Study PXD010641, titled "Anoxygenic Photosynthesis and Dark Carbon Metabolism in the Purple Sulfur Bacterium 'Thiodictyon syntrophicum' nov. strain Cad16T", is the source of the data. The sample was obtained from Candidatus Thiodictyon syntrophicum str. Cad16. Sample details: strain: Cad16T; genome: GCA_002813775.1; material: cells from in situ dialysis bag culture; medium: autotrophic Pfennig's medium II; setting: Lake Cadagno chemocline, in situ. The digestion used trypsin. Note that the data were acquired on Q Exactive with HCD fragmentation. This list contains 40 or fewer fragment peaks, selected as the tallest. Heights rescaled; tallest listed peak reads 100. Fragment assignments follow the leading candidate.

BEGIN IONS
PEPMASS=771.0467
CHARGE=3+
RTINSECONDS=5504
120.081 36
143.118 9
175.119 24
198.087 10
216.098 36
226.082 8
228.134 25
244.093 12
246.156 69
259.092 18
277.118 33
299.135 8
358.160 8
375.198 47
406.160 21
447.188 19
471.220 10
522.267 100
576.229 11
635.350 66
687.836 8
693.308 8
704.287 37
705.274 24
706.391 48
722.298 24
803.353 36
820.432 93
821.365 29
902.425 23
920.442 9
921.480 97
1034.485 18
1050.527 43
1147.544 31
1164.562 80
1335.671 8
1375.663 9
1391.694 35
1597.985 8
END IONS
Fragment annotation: 120.081: imm F, 175.119: y1, 198.087: b2-18, 216.098: b2, 226.082: internal NE-18, 228.134: internal LN, 244.093: internal NE, 246.156: y2, 259.092: internal EE, 277.118: internal FE, 299.135: b3-18, 358.160: internal EEV, 375.198: y3, 406.160: internal FEE, 447.188: b4-17, 522.267: y4, 576.229: b5-17, 635.350: y5, 687.836: y13-17^2, 704.287: b6-18, 705.274: b6-17, 706.391: y6, 722.298: b6, 803.353: b7-18, 820.432: y7, 821.365: b7, 902.425: b8-18, 920.442: b8, 921.480: y8, 1034.485: b10, 1050.527: y9, 1164.562: y10, 1391.694: y13
Best candidate: QSTFEEVVGGLNETNALFEAR (99%)
Modifications: none
Elemental formula: C100H155N27O36
Calculated monoisotopic mass: 2310.1128 Da
Precursor mass error: +2.4 ppm
Share of listed intensity explained: 93%
Backbone bonds with an ion: 15 of 20
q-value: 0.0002
Species: Candidatus Thiodictyon
Neutral mass: 2310.118 Da
Residues whose order the peaks leave open: Q1-S2, T3-E6